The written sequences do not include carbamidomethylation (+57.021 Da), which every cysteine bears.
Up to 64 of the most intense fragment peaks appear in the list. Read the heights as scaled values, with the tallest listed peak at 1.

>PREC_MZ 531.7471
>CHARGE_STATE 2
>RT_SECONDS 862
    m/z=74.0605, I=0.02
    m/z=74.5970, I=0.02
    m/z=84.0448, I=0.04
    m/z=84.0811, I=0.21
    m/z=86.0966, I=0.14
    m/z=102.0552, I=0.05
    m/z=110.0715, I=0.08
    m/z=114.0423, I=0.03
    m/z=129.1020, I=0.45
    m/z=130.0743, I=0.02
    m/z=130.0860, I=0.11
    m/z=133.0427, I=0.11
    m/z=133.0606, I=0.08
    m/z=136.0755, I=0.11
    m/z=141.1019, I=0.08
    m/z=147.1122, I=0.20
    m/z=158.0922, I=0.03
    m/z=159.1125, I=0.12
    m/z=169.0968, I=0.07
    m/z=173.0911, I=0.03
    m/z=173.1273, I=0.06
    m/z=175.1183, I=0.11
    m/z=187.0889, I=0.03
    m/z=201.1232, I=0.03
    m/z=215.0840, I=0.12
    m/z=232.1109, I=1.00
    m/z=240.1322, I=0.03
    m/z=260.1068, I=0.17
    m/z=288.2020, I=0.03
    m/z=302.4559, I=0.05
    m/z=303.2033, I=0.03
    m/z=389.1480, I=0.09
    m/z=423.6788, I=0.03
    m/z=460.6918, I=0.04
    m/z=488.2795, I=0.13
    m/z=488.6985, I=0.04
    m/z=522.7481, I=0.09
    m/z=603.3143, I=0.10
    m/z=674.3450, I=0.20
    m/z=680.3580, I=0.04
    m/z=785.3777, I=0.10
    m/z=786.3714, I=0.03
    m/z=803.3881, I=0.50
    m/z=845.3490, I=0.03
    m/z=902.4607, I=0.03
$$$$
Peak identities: y1 at 147.11 | y3 at 303.20 | y5 at 488.28 | y6 at 603.31 | y7 at 674.35 | y8 at 803.39 | y9 at 902.46 | b2 at 260.11 | b3 at 389.15 | y1-H2O at 129.10 | y1-NH3 at 130.09 | y8-H2O at 785.38 | y8-NH3 at 786.37 | a1 at 133.04 | a2 at 232.11 | precursor-H2O(2+) at 522.75 | immonium E-H2O at 84.04 | immonium K-NH3 at 84.08 | immonium E at 102.06
Top candidate: CVEADGQGVK, secure, 99%
Molecular formula: C42H71N13O17S
Precursor mass error: -1.4 ppm
Matched intensity: 71%
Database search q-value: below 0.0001
Taxon: Nasonia vitripennis
Observed mass: 1061.480 Da

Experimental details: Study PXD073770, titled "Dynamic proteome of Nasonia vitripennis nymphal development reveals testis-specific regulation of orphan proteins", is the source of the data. This sample is of Nasonia vitripennis origin. Protease: trypsin. The spectra were recorded on Q Exactive HF.